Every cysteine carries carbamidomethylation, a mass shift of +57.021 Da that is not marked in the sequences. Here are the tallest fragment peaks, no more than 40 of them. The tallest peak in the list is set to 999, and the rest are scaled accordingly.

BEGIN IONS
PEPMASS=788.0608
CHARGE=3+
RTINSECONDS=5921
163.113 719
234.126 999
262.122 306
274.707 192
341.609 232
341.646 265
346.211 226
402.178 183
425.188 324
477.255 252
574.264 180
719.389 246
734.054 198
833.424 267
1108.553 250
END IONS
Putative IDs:
1. NFYSAETILTNFQNLEMAQK (confidence 0.90)
Mods: none | Elemental formula: C105H160N26O34S | Error: +12.5 ppm | Bonds covered: 7 of 19 | Protein: Serpin A12 (SERPINA12, Q8IW75) | Position in protein: 156-175 | Neutral mass: 2361.161 Da | Order not shown by the fragments: N1-F2, S4-N11, F12-Q13, L15-E16, A18-K20
Annotation: 234.126 = a(2), 425.188 = b(3), 262.122 = b(2), 833.424 = y(7), 477.255 = y(4), 1108.553 = y(9), 719.389 = y(6), 346.211 = y(3)

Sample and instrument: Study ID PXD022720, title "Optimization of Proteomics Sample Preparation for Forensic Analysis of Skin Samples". Origin (species): Homo sapiens. Experimental condition: material: epidermal skin (pooled from donors); extract: ProteaseMAX surfactant; time: 16 h trypsin digestion; digestion temperature: 37 °C. Proteolytic enzyme: trypsin. Instrument: Q Exactive.